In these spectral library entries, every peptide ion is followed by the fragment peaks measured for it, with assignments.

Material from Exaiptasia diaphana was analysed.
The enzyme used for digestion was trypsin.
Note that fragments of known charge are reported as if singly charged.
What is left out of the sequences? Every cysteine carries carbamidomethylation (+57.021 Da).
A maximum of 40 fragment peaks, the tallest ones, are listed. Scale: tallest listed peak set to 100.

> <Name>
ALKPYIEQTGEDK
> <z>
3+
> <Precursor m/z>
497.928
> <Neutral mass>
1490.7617
m/z | Height | annotation
----- | ----- | -----
101.071 | 11 | imm. Q
102.055 | 10 | imm. E
112.051 | 94 | 
129.102 | 71 | y1-H2O
134.445 | 9 | 
136.062 | 9 | 
138.869 | 10 | 
146.975 | 14 | 
146.992 | 21 | 
147.001 | 15 | 
148.060 | 9 | 
149.307 | 9 | 
152.057 | 15 | 
157.133 | 43 | a2
159.443 | 11 | 
162.509 | 10 | 
180.454 | 9 | 
226.156 | 10 | 
232.082 | 15 | 
249.598 | 10 | 
261.124 | 17 | 
262.139 | 14 | y2
292.981 | 10 | 
319.434 | 13 | 
340.281 | 11 | 
422.322 | 12 | 
443.820 | 100 | 
448.206 | 20 | y4
461.832 | 53 | 
479.815 | 16 | 
520.965 | 16 | 
549.253 | 69 | y5
554.653 | 14 | 
573.341 | 55 | b5
669.308 | 21 | 
677.309 | 19 | y6
737.639 | 12 | 
806.352 | 20 | y7
1011.103 | 11 | 
1090.350 | 12 | 
ID confidence: 99%

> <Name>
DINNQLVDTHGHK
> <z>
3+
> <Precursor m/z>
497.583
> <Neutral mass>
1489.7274
m/z | Height | annotation
----- | ----- | -----
112.050 | 9 | 
201.123 | 100 | a2
203.081 | 10 | 
203.085 | 10 | 
229.093 | 4 | internal NN
229.118 | 11 | b2
292.346 | 3 | 
306.966 | 3 | 
340.124 | 4 | 
357.151 | 10 | internal NNQ
371.550 | 3 | 
397.202 | 3 | y7²⁺
409.812 | 10 | 
410.536 | 3 | 
422.801 | 4 | 
442.828 | 17 | 
443.821 | 35 | 
453.743 | 4 | y8²⁺
460.800 | 27 | 
460.840 | 43 | 
461.835 | 53 | 
464.259 | 3 | 
470.236 | 4 | internal INNQ
470.799 | 3 | 
517.771 | 3 | y9²⁺
527.159 | 3 | 
574.794 | 8 | y10²⁺
579.301 | 4 | y5
600.799 | 3 | 
614.790 | 10 | 
622.810 | 3 | y11-H2O²⁺
637.803 | 3 | 
693.842 | 5 | 
694.327 | 19 | y6
733.197 | 3 | 
793.390 | 22 | y7
906.478 | 22 | y8
1245.597 | 27 | y11-NH3
1262.624 | 42 | y11
1346.926 | 3 | 
ID confidence: 99%